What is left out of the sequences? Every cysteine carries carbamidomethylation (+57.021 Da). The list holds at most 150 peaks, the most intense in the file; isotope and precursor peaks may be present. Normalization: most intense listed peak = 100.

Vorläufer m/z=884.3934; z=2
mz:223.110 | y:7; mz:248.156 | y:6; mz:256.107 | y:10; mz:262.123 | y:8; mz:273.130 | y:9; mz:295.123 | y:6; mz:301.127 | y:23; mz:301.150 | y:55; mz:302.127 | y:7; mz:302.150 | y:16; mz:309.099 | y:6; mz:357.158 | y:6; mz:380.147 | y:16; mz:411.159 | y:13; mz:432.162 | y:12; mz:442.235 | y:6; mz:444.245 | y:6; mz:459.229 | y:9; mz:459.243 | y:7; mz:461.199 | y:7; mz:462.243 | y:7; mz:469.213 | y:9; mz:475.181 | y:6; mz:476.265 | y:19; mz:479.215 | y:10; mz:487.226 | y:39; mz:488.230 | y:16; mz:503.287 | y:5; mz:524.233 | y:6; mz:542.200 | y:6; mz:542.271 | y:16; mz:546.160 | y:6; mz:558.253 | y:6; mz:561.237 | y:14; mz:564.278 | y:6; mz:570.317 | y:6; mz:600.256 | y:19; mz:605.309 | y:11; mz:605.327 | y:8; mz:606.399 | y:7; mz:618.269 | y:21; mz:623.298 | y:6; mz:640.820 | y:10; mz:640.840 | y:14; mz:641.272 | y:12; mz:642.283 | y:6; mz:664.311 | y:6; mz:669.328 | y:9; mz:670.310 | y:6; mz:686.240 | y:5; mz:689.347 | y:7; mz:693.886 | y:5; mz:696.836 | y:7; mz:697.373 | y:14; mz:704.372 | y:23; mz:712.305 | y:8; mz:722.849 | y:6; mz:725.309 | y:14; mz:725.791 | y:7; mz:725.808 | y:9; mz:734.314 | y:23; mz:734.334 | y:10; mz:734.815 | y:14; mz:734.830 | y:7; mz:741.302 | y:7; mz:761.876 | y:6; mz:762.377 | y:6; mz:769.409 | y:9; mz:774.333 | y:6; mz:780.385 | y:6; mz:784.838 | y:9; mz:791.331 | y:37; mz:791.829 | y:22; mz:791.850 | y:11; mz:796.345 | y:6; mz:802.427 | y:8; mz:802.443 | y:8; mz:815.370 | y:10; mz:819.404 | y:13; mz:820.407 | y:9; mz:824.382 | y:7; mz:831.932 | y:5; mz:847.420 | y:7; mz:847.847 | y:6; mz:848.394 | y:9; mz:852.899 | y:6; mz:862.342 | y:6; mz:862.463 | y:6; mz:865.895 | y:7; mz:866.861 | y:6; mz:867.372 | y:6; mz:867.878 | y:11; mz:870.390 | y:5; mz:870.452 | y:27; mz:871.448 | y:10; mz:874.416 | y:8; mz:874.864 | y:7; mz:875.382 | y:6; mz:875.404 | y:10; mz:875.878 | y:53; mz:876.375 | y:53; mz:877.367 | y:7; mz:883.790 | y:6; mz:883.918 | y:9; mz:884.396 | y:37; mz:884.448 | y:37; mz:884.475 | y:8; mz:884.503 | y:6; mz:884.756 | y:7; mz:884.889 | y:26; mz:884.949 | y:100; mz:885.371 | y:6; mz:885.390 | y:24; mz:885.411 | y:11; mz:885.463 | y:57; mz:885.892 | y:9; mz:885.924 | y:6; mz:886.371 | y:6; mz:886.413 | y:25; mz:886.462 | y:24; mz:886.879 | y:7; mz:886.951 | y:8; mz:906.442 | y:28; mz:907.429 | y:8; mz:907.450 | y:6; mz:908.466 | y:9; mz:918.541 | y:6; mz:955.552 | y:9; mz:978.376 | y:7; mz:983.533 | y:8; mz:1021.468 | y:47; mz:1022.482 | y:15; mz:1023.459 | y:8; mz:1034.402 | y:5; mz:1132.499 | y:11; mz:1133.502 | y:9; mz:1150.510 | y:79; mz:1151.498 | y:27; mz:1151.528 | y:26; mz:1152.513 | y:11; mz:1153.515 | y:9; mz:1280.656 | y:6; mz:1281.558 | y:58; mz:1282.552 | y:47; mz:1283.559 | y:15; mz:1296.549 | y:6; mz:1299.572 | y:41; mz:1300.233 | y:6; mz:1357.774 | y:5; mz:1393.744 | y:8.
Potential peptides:
* SVNWMEDSDVEDLTK (confident, 99%)
Mods: none
Chemical formula: C74H114N18O30S
Precursor error: +3.0 ppm
Cleavages seen: 11 of 14
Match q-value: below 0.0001
Source protein: Legumain (LGMN, Q99538)
Residues: 234-248
Protein's organism: Homo sapiens
Precursor neutral mass: 1766.772 Da
Cleavage: one end was not made by the enzyme
Order not shown by the fragments: S1-V2, D12-L13, T14-K15
Matched peaks:
  248.16 y2
  301.13 internal-NW
  301.15 b3
  302.13 internal-NW isotope
  302.15 b3 isotope
  459.23 a4
  459.24 y4-17
  469.21 b4-18
  476.27 y4
  487.23 b4
  488.23 b4 isotope
  600.26 b5-18
  605.31 y5
  618.27 b5
  641.27 y11^2+
  704.37 y6
  725.31 y12-18^2+
  725.79 y12-17^2+
  725.81 y12-18^2+ isotope
  734.31 y12^2+
  734.82 y12^2+ isotope
  791.33 y13^2+
  791.83 y13^2+ isotope
  819.40 y7
  820.41 y7 isotope
  862.34 b7
  875.38 parent-18^2+
  875.88 parent-17^2+
  876.38 parent-17^2+ isotope
  906.44 y8
  907.45 y8 isotope
  1021.47 y9
  1132.50 y10-18
  1133.50 y10-18 isotope
  1150.51 y10
  1281.56 y11
  1282.55 y11 isotope
  1283.56 y11 2nd isotope

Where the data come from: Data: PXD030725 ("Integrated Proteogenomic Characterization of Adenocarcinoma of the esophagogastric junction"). This sample is of Homo sapiens origin. The sample: material: esophagogastric junction tissue. Proteins were digested with trypsin. Analysis was carried out on autoflex.